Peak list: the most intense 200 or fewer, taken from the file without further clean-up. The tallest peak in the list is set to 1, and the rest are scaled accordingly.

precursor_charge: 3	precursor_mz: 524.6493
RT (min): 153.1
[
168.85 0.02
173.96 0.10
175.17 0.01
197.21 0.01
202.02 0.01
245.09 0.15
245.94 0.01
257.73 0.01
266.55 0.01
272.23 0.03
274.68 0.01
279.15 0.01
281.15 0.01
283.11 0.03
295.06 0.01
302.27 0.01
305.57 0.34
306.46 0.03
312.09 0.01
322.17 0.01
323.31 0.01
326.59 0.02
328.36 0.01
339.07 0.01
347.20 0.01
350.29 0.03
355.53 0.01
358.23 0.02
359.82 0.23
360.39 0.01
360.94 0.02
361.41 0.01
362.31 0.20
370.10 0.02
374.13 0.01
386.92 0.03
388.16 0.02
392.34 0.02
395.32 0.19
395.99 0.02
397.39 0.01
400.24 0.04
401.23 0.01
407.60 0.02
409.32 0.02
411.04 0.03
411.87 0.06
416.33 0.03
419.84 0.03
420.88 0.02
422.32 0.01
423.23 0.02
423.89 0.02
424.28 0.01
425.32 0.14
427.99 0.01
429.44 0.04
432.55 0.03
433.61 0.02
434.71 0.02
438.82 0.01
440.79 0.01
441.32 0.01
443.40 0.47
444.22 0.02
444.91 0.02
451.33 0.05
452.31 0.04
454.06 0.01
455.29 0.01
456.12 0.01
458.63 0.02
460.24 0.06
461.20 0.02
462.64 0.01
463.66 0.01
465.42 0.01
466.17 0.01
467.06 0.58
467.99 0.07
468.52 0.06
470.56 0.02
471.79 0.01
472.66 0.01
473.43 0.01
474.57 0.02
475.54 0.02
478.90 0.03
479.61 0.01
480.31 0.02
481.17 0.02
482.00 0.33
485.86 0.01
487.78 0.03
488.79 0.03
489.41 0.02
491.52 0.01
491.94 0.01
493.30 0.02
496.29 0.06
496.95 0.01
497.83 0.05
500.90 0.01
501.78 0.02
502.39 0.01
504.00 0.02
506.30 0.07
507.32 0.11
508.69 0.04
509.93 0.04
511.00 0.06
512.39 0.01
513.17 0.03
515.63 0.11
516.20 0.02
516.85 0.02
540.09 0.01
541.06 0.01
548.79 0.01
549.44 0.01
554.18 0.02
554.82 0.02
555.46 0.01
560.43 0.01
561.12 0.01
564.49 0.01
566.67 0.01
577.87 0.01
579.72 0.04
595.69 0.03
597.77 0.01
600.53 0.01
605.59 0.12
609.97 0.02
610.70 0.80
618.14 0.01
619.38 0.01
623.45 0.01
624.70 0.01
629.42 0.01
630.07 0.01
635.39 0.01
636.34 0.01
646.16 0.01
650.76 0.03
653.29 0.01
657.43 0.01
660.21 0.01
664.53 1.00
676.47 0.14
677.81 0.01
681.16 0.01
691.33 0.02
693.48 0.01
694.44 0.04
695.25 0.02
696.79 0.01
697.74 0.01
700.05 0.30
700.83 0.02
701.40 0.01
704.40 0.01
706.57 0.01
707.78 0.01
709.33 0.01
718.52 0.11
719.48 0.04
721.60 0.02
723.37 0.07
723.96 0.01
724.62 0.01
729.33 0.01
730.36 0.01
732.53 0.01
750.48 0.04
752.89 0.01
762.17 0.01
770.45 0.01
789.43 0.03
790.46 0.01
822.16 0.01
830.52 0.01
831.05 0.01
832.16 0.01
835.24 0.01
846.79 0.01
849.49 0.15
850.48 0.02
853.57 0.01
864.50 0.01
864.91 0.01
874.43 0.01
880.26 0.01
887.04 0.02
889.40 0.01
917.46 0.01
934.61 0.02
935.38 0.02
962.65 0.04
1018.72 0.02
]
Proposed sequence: (+42.01)-MAPVLPVVLPLQPR - 99%
PTMs: acetylation on the N-terminus | Molecular formula: C74H126N18O17S | Calculated monoisotopic mass: 1570.9269 Da | Error: -0.5 ppm | Intensity explained: 44% | Bond coverage: 9 of 13 | Protein: Rod outer segment membrane protein 1 (Rom1, P32958) | Protein positions: 1-14
Interpreted peaks:
y2	272.23
y3	400.24
y4	513.17
y5	610.70
y5²⁺	305.57
y6	723.37
y6²⁺	362.31
y7²⁺	411.87
y9²⁺	509.93
y12²⁺	664.53
y13²⁺	700.05
b1	173.96
b2	245.09
b7	750.48
b8	849.49
b8²⁺	425.32
b9	962.65
b9²⁺	482.00
y4-NH3	496.29
b4-H2O	423.23
y3+i	401.23
b8+i	850.48

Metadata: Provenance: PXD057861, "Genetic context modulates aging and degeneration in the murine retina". The sample was obtained from Mus musculus. Proteomics part of a multi-omics study of retinal aging across nine genetically diverse mouse strains (C57BL/6J, 129S1/SvImJ, NZO/HlLtJ, WSB/EiJ, CAST/EiJ, PWK/PhJ, NOD/ShiLtJ, A/J, BALB/cJ) at 4, 12 and 18+ months in both sexes. Retinal samples were randomized into TMTpro 16-plex multiplexes with a pooled carrier channel, so each run mixes strains and ages. Sample conditions: material: retina; mixed conditions: nine mouse strains at 4, 12 and 18 months, both sexes, plus pooled carrier channel. Proteins were subjected to digestion with trypsin. Data were collected with CID fragmentation on Orbitrap Eclipse. Low-resolution MS/MS; allow 0.5 m/z on fragment masses.